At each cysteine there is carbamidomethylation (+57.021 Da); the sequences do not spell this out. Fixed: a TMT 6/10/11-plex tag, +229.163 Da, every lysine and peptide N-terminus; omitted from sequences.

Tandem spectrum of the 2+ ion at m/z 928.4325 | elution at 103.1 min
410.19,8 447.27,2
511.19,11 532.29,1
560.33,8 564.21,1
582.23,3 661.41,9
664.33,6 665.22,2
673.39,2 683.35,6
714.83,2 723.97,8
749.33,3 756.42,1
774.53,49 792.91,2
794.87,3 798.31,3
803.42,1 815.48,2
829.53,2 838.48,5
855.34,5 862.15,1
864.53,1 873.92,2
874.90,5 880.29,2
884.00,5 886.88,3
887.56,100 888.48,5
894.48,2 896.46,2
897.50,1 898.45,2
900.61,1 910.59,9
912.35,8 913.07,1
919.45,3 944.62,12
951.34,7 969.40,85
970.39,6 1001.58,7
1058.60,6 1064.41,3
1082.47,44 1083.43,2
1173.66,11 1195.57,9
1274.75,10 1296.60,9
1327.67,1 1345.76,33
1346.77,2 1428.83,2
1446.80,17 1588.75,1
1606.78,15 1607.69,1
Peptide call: GCITIIGGGDTATCCA
Posterior probability: 0.99
Modified residues: only the fixed ones | Molecular formula: C71[13C]4H127N20[15N]O27S3 | Theoretical neutral mass: 1854.8477 Da | Mass error: +1.5 ppm | Bond coverage: 13 of 15 | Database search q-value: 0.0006 | From protein: Phosphoglycerate kinase 1 (PGK1, P00558) | Protein's organism: Homo sapiens | Peptide ends: one end was not made by the enzyme
Matched peaks: y3 (410.19), b2 (447.27), y4 (511.19), b3 (560.33), y5 (582.23), b4 (661.41), y6 (683.35), b5 (774.53), y7 (798.31), y8 (855.34), b6 (887.56), b6 iso1 (888.48), y9 (912.35), p-H2O++ (919.45), b7 (944.62), y10-H2O (951.34), y10 (969.40), y10 iso1 (970.39), b8 (1001.58), b9 (1058.60), y11-H2O (1064.41), y11 (1082.47), y11 iso1 (1083.43), b10 (1173.66), y12 (1195.57), b11 (1274.75), y13 (1296.60), b12 (1345.76), b12 iso1 (1346.77), b13-H2O (1428.83), b13 (1446.80), b14 (1606.78), b14 iso1 (1607.69)

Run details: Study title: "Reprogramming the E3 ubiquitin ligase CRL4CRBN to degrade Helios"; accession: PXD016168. The sample was sourced from Homo sapiens. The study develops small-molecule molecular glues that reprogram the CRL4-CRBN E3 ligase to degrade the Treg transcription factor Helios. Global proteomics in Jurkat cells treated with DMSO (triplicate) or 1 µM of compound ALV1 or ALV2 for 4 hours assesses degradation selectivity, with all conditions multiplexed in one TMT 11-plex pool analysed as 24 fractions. Experimental condition: run type: fraction series; strain: Jurkat; material: cells; health: T-cell acute lymphoblastic leukemia cell line; time: 4 hours; tmt channels: vehicle (DMSO) x3, ALV1 1 µM, ALV2 1 µM; fraction: 8. Proteolytic enzyme: trypsin. Instrument: Orbitrap Fusion Lumos (fragmentation by CID). MS2 resolution: low (0.5 m/z tolerance).